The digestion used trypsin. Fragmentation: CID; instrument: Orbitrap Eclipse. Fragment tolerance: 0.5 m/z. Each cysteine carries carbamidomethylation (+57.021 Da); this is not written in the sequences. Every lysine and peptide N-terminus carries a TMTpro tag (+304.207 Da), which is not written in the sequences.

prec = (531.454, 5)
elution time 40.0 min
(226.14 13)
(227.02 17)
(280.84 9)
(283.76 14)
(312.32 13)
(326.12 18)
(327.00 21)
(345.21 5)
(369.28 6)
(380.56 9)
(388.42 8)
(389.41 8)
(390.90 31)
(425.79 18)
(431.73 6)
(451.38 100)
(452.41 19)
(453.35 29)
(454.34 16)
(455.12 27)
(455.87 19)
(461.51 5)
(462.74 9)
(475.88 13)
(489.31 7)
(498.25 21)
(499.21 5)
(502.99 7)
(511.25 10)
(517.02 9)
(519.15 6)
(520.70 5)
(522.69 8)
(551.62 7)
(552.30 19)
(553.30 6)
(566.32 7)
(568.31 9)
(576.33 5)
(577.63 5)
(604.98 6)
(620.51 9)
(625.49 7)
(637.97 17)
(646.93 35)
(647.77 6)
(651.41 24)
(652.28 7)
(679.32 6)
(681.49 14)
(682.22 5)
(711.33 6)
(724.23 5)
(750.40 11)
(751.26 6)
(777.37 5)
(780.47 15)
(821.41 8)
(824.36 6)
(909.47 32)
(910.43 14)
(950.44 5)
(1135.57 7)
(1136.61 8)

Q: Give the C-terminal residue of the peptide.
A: The residue is lysine (K).

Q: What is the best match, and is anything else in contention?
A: SCVEEPEPEPEAAEGDGDK 99%

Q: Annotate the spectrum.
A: 451.38 is y1, 646.93 is y10²⁺, 909.47 is b5, 390.90 is b4²⁺, 651.41 is b3, 498.25 is y7²⁺, 552.30 is b2, 452.41 is y1 iso1, 637.97 is y10-H2O²⁺, 780.47 is b4, 910.43 is b5 iso1, 283.76 is y2²⁺, 681.49 is b9²⁺, 226.14 is y1²⁺, 312.32 is y3²⁺, 462.74 is y6²⁺, 568.31 is b7²⁺, 652.28 is b3 iso1, 1135.57 is b7, 566.32 is y2, 824.36 is y13²⁺, 711.33 is y11²⁺, 553.30 is b2 iso1, 777.37 is y5-H2O

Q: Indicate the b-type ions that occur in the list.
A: b2, b3, b4, b5, b7 and b9.

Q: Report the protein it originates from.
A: Hepatoma-derived growth factor (HDGF, P51858), residues 107 to 125.

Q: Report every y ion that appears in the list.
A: y1, y2, y3, y6, y7, y10, y11 and y13.

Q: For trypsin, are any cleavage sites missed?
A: Count: 0.